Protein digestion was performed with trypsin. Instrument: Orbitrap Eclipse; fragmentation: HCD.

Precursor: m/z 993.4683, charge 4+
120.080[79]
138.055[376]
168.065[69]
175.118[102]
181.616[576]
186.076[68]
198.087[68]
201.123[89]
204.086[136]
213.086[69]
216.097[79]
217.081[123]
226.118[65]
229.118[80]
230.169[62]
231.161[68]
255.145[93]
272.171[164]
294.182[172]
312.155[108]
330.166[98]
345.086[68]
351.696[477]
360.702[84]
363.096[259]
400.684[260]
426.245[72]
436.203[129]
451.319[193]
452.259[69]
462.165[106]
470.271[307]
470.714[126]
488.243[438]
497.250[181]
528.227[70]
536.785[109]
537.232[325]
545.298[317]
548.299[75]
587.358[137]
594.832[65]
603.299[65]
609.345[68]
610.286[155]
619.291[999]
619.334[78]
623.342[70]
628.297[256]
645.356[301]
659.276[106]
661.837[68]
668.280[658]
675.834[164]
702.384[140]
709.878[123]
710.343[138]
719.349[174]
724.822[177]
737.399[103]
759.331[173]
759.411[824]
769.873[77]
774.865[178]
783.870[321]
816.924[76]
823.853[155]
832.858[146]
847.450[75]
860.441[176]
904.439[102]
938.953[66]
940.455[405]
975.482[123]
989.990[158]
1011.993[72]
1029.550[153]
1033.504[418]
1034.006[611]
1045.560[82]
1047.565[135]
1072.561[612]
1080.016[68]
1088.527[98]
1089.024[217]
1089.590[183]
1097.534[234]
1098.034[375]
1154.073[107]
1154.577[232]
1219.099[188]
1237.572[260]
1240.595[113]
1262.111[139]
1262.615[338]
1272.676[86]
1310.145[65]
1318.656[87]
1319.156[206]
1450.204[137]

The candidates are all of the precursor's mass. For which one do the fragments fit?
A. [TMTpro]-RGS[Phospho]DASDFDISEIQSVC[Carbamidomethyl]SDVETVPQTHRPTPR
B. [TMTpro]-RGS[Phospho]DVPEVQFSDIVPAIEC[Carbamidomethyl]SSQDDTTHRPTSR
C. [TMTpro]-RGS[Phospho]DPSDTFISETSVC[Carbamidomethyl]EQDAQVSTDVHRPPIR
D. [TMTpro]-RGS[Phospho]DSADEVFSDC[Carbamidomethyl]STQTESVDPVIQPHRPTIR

Option A, [TMTpro]-RGS[Phospho]DASDFDISEIQSVC[Carbamidomethyl]SDVETVPQTHRPTPR. Count the b and y ions that match: 25 for A, 3 for B, 5 for C and 6 for D.

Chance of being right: 99%
Marked peaks: {"y1": 175.118, "y2": 272.171, "y4": 470.271, "y9": 1089.590, "y9^2+": 545.298, "y10^2+": 594.832, "y11^2+": 645.356, "y12^2+": 709.878, "y13^2+": 759.411, "y14^2+": 816.924, "y15^2+": 860.441, "y16^2+": 940.455, "y17^2+": 989.990, "y18^2+": 1033.504, "y19^2+": 1097.534, "y20^2+": 1154.073, "y22^2+": 1262.111, "y23^2+": 1318.656, "b1^2+": 231.161, "b4^2+": 400.684, "b5^2+": 436.203, "b7^2+": 537.232, "b9^2+": 668.280, "b10^2+": 724.822, "b12^2+": 832.858, "y4-H2O": 452.259, "y5-NH3": 609.345, "y7-NH3": 847.450, "y9-NH3": 1072.561, "y9-NH3^2+": 536.785, "y11-NH3": 1272.676, "y19-H2O^2+": 1088.527, "y19-NH3^2+": 1089.024, "y23-NH3^2+": 1310.145, "b3-H3PO4": 587.358, "b3-H3PO4^2+": 294.182, "b4-H3PO4": 702.384, "b4-H3PO4^2+": 351.696, "b6-H2O^2+": 470.714, "b7-H3PO4": 975.482, "b7-H3PO4^2+": 488.243, "b7-H2O^2+": 528.227, "b9-H3PO4": 1237.572, "b9-H3PO4^2+": 619.291, "b9-H2O^2+": 659.276, "b10-H3PO4^2+": 675.834, "b11-H3PO4^2+": 719.349, "b11-H2O^2+": 759.331, "b12-H3PO4^2+": 783.870, "b12-H2O^2+": 823.853, "b14-H3PO4^2+": 904.439, "QS-H2O internal": 198.087, "IS internal": 201.123, "QS internal": 216.097, "SE internal": 217.081, "PQ internal": 226.118, "DI internal": 229.118, "ISE-H2O internal": 312.155, "ISE internal": 330.166, "C[Carbamidomethyl]SD-H2O internal": 345.086, "C[Carbamidomethyl]SD internal": 363.096, "VC[Carbamidomethyl]SD internal": 462.165, "imm(F)": 120.080, "y18^2+ 13C": 1034.006, "y19^2+ 13C": 1098.034, "y20^2+ 13C": 1154.577, "y22^2+ 13C": 1262.615, "y23^2+ 13C": 1319.156}